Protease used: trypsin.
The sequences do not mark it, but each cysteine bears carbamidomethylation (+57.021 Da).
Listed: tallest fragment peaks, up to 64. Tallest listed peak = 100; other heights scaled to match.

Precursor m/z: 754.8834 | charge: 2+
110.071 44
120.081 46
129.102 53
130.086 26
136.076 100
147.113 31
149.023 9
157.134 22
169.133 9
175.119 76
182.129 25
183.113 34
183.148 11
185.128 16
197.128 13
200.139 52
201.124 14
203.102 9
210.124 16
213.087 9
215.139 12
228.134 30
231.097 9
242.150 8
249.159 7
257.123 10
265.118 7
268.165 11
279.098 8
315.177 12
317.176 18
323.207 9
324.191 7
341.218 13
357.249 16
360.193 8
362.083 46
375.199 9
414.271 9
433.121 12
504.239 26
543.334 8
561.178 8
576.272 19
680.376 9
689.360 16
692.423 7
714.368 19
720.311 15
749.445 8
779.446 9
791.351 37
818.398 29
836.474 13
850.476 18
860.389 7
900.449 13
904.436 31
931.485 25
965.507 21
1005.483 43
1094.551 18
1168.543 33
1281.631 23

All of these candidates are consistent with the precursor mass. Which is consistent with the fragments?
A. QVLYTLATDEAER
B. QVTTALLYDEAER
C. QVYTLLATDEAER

It's A: QVLYTLATDEAER. b and y ions matched in the spectrum: 11 for A, 5 for B and 8 for C.

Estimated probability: 99%
Annotation:
y1	175.119
y3	375.199
y4	504.239
y6	720.311
y7	791.351
y8	904.436
y9	1005.483
y10	1168.543
y11	1281.631
b2	228.134
b3	341.218
b2-H2O	210.124
b3-H2O	323.207
b3-NH3	324.191
a2	200.139
int(LA-CO)	157.134
int(LA)	185.128
int(TL-H2O)	197.128
int(TL)	215.139
int(YT)	265.118
immonium Y	136.076